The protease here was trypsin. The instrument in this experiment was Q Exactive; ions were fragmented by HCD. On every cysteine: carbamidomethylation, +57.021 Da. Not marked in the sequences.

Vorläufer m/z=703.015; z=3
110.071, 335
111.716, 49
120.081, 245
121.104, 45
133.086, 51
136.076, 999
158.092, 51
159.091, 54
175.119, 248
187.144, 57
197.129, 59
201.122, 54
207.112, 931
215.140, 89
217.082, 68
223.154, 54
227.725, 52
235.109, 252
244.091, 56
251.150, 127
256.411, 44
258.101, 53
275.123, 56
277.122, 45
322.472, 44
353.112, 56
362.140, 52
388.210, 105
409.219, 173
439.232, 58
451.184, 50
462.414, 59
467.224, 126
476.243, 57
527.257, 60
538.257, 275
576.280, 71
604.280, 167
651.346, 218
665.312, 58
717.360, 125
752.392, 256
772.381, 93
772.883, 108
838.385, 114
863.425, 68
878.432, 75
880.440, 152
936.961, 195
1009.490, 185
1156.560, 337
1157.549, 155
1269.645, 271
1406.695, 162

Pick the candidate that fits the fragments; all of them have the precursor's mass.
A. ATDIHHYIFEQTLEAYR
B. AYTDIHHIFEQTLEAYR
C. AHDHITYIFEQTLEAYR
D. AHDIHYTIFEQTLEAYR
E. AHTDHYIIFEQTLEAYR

Candidate B. Totals of matched b and y ions: 11 for A, 16 for B, 11 for C, 11 for D and 11 for E.

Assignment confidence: firm
Explained peaks:
imm H: 110.07
imm F: 120.08
imm Y: 136.08
y1-NH3: 158.09
y1: 175.12
int. TL-CO: 187.14
int. TL-H2O: 197.13
a2: 207.11
int. TL: 215.14
int. TD: 217.08
int. IH-CO: 223.15
b2: 235.11
int. IH: 251.15
int. HH: 275.12
int. IHH: 388.21
y3: 409.22
b4: 451.18
b8-H2O 2+: 467.22
b8 2+: 476.24
int. HIFE: 527.26
y4: 538.26
y5: 651.35
y6: 752.39
y12 2+: 772.38
y12 2+ M+1: 772.88
b7: 838.39
y7-NH3: 863.43
y7: 880.44
y15 2+: 936.96
y8: 1009.49
y9: 1156.56
y10: 1269.65
y11: 1406.70